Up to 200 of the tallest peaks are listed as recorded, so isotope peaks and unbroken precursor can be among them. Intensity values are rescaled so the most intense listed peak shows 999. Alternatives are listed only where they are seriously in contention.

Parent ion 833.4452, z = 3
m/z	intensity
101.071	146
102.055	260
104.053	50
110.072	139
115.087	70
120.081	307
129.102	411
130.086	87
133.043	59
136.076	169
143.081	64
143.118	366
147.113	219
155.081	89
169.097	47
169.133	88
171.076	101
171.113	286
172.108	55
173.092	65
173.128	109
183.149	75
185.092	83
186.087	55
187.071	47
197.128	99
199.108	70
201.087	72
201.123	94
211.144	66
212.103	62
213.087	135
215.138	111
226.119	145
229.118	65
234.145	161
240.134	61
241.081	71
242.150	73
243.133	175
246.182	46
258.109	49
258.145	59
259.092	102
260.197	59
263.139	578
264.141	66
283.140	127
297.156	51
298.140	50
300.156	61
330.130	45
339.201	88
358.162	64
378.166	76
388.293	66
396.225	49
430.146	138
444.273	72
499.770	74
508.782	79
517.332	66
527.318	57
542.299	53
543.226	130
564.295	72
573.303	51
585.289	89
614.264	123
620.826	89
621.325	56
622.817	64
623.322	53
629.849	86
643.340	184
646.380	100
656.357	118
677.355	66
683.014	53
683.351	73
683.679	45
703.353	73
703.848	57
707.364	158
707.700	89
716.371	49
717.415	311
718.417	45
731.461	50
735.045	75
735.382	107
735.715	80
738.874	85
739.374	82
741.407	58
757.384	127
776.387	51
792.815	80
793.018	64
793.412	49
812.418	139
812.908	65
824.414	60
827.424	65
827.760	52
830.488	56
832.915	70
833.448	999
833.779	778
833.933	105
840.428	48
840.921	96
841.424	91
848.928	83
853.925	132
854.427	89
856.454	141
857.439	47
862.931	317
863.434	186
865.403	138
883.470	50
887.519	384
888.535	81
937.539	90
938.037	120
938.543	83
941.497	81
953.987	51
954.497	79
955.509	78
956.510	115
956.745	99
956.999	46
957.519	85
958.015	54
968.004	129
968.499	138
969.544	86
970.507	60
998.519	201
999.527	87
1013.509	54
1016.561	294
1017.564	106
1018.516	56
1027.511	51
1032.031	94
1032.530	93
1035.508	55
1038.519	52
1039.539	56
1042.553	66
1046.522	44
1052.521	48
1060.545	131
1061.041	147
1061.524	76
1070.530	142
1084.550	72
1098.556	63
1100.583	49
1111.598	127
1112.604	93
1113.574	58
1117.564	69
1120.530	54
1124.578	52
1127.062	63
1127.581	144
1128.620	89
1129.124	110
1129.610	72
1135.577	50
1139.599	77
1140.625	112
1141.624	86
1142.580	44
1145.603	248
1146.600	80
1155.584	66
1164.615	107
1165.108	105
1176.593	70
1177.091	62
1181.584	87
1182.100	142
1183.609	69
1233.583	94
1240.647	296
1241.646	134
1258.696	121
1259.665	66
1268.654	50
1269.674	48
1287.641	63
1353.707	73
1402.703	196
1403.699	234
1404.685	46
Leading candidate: AVEDGIKVADLELEEGLAEEKLK [very high]
Explained intensity: 35%; Bond coverage: 16 of 22; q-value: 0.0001; Protein: Calcium/calmodulin-dependent protein kinase type IV (CAMK4, Q16566); Protein positions: 420-442; Precursor neutral mass: 2497.314 Da; Order not fixed by the main ion series: A1-V2, D4-I6, K7-D10
Explained peaks: 102.055 [imm E], 129.102 [y1-H2O], 130.086 [y1-NH3], 143.118 [a2], 147.113 [y1], 171.113 [b2], 242.150 [GLA internal], 260.197 [y2], 300.156 [b3], 330.130 [AEE internal], 358.162 [DLE internal], 388.293 [y3], 499.770 [b10^2], 508.782 [y9^2], 517.332 [y4], 564.295 [y10-H2O^2], 573.303 [y10^2], 585.289 [b6], 620.826 [b12^2], 621.325 [b12^2 isotope], 629.849 [y11^2], 646.380 [y5], 717.415 [y6], 718.417 [y6 isotope], 830.488 [y7], 833.448 [precursor^3], 833.779 [precursor^3 isotope], 887.519 [y8], 998.519 [b10], 999.527 [b10 isotope], 1016.561 [y9], 1017.564 [y9 isotope], 1111.598 [b11], 1112.604 [b11 isotope], 1127.581 [y10-H2O], 1145.603 [y10], 1146.600 [y10 isotope], 1164.615 [y21^2], 1165.108 [y21^2 isotope], 1240.647 [b12], 1241.646 [b12 isotope], 1258.696 [y11], 1353.707 [b13]

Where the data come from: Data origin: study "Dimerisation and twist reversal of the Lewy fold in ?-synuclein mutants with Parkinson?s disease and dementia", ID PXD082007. The analysed material came from Homo sapiens. Recorded for this sample: material: brain; extract: sarkosyl-insoluble fraction; method: label-free LC-MS/MS, Q Exactive Plus. Digest: trypsin. Fragmentation by HCD.